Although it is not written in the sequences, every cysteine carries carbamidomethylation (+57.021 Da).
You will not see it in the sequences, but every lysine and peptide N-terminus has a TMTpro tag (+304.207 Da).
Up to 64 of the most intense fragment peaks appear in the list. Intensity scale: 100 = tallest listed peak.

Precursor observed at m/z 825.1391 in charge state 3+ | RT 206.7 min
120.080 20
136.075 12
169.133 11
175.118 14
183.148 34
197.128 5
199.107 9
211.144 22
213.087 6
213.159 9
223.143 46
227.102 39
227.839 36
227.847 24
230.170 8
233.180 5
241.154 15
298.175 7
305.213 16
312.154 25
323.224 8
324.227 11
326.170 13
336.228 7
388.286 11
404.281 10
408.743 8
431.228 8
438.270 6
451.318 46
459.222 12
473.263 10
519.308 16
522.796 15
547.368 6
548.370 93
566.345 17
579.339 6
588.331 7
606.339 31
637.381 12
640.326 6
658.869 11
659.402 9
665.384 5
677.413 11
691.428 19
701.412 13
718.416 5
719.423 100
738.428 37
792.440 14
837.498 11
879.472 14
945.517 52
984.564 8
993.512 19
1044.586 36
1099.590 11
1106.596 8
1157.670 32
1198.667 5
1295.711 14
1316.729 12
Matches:
- VN(+0.98)SLPEVLPILNSDEPK 99%
Modified residues: deamidation on N2; Calculated monoisotopic mass: 2472.3973 Da; Precursor mass error: -0.7 ppm; Protein: Integrin alpha-6 (ITGA6, P23229); Location: 636-652; Protein's organism: Homo sapiens; Neutral mass: 2472.395 Da
Ions assigned: 451.32 y1; 548.37 y2; 677.41 y3; 792.44 y4; 879.47 y5; 993.51 y6; 1106.60 y7; 1316.73 y9; 658.87 y9++; 404.28 b1; 519.31 b2; 606.34 b3; 719.42 b4; 945.52 b6; 1044.59 b7; 1157.67 b8; 659.40 y3-H2O; 588.33 b3-H2O; 701.41 b4-H2O; 691.43 a4; 183.15 internal LP-CO; 199.11 internal PE-CO; 211.14 internal LP; 213.16 internal VL; 227.10 internal PE; 298.18 internal SLP; 324.23 internal LPI; 326.17 internal PEV; 438.27 internal PILN; 640.33 internal PILNSD; 305.21 intact tag

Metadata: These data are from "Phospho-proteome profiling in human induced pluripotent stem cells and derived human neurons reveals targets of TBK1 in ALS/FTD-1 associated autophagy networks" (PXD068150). Biological source: Homo sapiens. Sample conditions: method: TMTpro 18-plex, Orbitrap HCD MS2. Proteins were cut into peptides with trypsin. Precursor fragmentation: HCD.